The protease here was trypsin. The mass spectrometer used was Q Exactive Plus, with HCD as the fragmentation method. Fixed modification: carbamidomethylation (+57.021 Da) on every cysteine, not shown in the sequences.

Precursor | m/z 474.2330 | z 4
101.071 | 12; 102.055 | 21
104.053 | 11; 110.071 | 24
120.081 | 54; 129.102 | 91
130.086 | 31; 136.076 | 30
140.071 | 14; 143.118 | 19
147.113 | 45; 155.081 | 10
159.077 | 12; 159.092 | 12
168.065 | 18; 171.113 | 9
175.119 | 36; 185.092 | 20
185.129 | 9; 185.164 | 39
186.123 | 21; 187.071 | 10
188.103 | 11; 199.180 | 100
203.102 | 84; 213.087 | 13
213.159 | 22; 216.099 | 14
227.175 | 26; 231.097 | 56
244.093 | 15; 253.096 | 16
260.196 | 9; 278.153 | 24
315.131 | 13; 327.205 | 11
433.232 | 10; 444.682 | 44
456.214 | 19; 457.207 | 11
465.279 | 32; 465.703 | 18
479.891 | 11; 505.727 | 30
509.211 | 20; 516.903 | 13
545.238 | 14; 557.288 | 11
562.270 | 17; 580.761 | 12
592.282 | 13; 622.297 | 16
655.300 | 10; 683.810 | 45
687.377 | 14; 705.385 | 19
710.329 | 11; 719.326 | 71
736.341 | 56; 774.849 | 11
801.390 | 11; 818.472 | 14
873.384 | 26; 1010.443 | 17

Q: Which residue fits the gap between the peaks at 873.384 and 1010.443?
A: The gap equals 137.059 and corresponds to histidine (H), which has a residue mass of 137.059.

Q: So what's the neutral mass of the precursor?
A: The expression (m/z − 1.00728) × 4 evaluates to 1892.903 Da.

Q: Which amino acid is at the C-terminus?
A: Lysine (K)

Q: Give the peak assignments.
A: y1 +K = 147.113, y2 +M = 278.153, y5 +GQE = 592.282, y8 +GSH = 873.384, y9 +H = 1010.443, y9²⁺ = 505.727, y10²⁺ +I = 562.270, y12²⁺ +GE = 655.300, y13²⁺ +G = 683.810, y13³⁺ = 456.214, y14²⁺ +A = 719.326, y14³⁺ = 479.891, b2 +LL = 227.175, y1-H2O = 129.102, y1-NH3 = 130.086, y14-H2O²⁺ = 710.329, y15-H2O²⁺ = 774.849, a2 = 199.180, GGE internal = 244.093, GQE internal = 315.131, Q immonium = 101.071, E immonium = 102.055, M immonium = 104.053, H immonium = 110.071

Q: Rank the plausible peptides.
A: LLTEAGGEIHGSHGQEMK, probability 99%

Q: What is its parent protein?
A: non-specific serine/threonine protein kinase (AXG93_2752s1760, A0A176VUW8), residues 135 to 152.

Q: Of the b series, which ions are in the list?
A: b2.

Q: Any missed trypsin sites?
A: Zero.